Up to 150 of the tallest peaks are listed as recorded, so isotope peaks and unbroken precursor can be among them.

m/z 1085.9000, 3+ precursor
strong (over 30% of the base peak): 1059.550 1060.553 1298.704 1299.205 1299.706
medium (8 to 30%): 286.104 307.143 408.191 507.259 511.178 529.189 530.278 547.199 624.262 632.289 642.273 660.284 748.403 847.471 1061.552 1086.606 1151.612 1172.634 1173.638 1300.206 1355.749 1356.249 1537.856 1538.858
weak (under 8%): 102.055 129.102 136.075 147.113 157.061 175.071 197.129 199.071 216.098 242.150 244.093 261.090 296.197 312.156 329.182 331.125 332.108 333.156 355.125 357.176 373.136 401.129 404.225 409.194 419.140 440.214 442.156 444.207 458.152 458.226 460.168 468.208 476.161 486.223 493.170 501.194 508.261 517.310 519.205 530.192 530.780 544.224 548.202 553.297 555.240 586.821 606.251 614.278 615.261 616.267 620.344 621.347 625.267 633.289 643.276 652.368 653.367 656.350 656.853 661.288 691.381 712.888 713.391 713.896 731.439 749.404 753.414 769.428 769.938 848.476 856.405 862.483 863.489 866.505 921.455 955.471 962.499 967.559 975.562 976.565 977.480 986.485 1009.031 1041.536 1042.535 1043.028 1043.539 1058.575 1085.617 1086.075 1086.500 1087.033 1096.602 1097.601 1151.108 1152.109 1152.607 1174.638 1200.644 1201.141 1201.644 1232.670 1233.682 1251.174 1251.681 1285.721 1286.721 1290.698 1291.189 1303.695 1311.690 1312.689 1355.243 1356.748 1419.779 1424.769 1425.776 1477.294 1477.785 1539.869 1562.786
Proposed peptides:
* SSEN(deam)GALPVVSVVRETESQLLPDVGAIVTC(cam)K (confidence 0.99)
Modifications: deamidation on N4 and carbamidomethylation on C30 | Elemental formula: C139H235N37O50S | Error: +2.4 ppm | Matched intensity: 58% | From protein: Exosome complex component CSL4 (EXOSC1, Q9Y3B2) | Protein positions: 44-74
What each peak is: [(1059.550, "y10"), (1060.553, "y10 iso1"), (1298.704, "y24^2"), (547.199, "b6"), (529.189, "b6-H2O"), (660.284, "b7"), (642.273, "b7-H2O"), (1172.634, "y11"), (1061.552, "y10 iso2"), (748.403, "y7"), (847.471, "y8"), (408.191, "y3"), (1173.638, "y11 iso1"), (507.259, "y4"), (1356.249, "y25^2 iso2"), (632.289, "a7"), (1151.612, "y21^2 iso1"), (1355.749, "y25^2 iso1"), (530.278, "y10^2"), (307.143, "y2"), (286.104, "b3-H2O"), (620.344, "y5"), (1152.109, "y21^2 iso2"), (244.093, "int(N(deam)GA)"), (553.297, "int(PDVGAI)"), (440.214, "int(PDVGA)"), (643.276, "b7-H2O iso1"), (848.476, "y8 iso1"), (1042.535, "b20^2"), (419.140, "b4"), (661.288, "b7 iso1"), (1285.721, "y12"), (1201.141, "y22^2 iso1"), (357.176, "int(N(deam)GAL)"), (530.192, "b6-H2O iso1"), (530.780, "y10^2 iso1"), (1201.644, "y22^2 iso2"), (519.205, "a6"), (1286.721, "y12 iso1"), (458.152, "b5-H2O"), (373.136, "int(EN(deam)GA)"), (1355.243, "y25^2"), (1043.028, "b20^2 iso1"), (329.182, "int(SQL)"), (1174.638, "y11 iso2"), (1151.108, "y21^2"), (102.055, "imm(E)"), (962.499, "y9"), (129.102, "y1-H2O"), (175.071, "b2"), (548.202, "b6 iso1"), (633.289, "a7 iso1"), (312.156, "int(PDV)"), (197.129, "int(PV)"), (296.197, "int(PVV)"), (216.098, "int(SQ)"), (508.261, "y4 iso1"), (1356.748, "y25^2 iso3"), (1041.536, "y10-H2O"), (1200.644, "y22^2"), (749.404, "y7 iso1"), (157.061, "b2-H2O"), (332.108, "int(SEN(deam))"), (409.194, "y3 iso1"), (856.405, "b9"), (621.347, "y5 iso1"), (476.161, "b5"), (977.480, "b19-NH3^2"), (586.821, "y11^2"), (691.381, "y6"), (147.113, "y1"), (242.150, "int(QL)"), (401.129, "b4-H2O"), (955.471, "b10"), (458.226, "int(ESQL)"), (1152.607, "y21^2 iso3")]

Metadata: Source species: Homo sapiens. Experimental condition: clinical group: histologically normal; time: fetal; material: ovary; extract: basic reversed-phase peptide fractionation; method: basic reversed-phase fractionation, LTQ Orbitrap Velos; fraction: 16. The protease used was trypsin. Fragmentation technique: HCD.